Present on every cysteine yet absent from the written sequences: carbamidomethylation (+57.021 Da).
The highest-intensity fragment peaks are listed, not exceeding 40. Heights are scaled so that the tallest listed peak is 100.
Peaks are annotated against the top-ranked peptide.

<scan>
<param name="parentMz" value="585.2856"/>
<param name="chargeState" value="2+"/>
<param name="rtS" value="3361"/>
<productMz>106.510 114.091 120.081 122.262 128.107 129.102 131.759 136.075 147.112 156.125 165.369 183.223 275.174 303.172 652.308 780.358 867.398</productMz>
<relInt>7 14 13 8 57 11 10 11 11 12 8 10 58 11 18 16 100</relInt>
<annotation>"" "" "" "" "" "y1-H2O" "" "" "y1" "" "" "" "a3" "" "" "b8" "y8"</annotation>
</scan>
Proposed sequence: KSSSSTTTNEK
Certainty: 90%
Chemical formula: C45H80N14O22 | Calculated mass: 1168.5572 Da | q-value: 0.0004 | Protein: AT-rich interactive domain-containing protein 1A (ARID1A, O14497) | Protein positions: 997-1007

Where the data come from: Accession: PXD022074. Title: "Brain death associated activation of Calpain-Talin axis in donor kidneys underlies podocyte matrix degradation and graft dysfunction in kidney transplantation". Taxon: Homo sapiens. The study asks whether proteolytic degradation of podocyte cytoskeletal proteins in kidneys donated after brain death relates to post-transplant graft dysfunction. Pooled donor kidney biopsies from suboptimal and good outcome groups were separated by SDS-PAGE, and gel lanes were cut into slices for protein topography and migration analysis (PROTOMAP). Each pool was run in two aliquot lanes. Enzymatic digestion was performed using trypsin. Spectrometer: Q Exactive HF.